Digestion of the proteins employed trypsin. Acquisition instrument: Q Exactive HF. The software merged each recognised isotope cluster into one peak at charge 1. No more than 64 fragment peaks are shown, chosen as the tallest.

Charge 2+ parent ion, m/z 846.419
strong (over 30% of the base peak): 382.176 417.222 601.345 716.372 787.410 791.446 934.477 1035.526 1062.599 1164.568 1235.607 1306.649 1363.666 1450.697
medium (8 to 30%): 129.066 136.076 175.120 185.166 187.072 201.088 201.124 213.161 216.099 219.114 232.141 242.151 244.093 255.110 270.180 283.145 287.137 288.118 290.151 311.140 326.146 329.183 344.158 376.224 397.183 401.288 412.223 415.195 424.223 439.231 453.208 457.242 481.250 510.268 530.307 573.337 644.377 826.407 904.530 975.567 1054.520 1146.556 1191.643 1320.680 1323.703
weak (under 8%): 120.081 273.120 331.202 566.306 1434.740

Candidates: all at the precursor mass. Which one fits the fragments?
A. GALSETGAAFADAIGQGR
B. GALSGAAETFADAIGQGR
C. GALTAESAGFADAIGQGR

GALSGAAETFADAIGQGR, listed as B. b and y ions that find a matching peak: 13 for A, 18 for B and 11 for C.

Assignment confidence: 0.99
Ion assignments: immonium F = 120.08, b(2) = 129.07, y(1) = 175.12, internal AD = 187.07, internal AE = 201.09, internal LS = 201.12, internal SGA = 216.10, internal FA = 219.11, y(2) = 232.14, b(3) = 242.15, internal SGAA = 287.14, b(4) = 329.18, y(4) = 417.22, b(6)-H2O = 439.23, b(6) = 457.24, b(7)-H2O = 510.27, y(5) = 530.31, y(6) = 601.35, y(7) = 716.37, y(8) = 787.41, y(9) = 934.48, y(10) = 1035.53, y(11)-H2O = 1146.56, y(11) = 1164.57, y(12) = 1235.61, y(13) = 1306.65, y(14) = 1363.67, y(15) = 1450.70